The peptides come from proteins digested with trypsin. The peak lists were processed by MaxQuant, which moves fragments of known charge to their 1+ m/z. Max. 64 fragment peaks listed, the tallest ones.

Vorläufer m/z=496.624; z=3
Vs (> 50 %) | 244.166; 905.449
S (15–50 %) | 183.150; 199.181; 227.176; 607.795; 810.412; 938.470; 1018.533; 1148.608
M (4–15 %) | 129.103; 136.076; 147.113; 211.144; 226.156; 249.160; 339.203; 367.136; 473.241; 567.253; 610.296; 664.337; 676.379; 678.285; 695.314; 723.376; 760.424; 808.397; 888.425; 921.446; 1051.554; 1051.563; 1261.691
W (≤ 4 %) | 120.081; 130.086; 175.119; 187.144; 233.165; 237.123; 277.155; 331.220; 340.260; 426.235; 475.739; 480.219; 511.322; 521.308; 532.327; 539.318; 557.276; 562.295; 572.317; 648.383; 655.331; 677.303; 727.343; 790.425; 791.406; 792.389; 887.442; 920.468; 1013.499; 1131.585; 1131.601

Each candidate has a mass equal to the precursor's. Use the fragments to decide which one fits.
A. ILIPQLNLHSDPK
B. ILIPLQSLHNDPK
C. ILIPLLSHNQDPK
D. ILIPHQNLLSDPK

B

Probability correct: 0.99
Ion assignments: 147.113 y1 | 244.166 y2 | 473.241 y4 | 237.123 y4²⁺ | 610.296 y5 | 723.376 y6 | 810.412 y7 | 938.470 y8 | 1051.554 y9 | 1148.608 y10 | 1261.691 y11 | 227.176 b2 | 340.260 b3 | 129.103 y1-H2O | 130.086 y1-NH3 | 226.156 y2-H2O | 920.468 y8-H2O | 921.446 y8-NH3 | 1131.585 y10-NH3 | 199.181 a2 | 183.150 internal-IP-CO | 211.144 internal-IP | 339.203 internal-PLQ | 367.136 internal-HND | 426.235 internal-PLQS | 480.219 internal-LHND | 539.318 internal-PLQSL | 676.379 internal-PLQSLH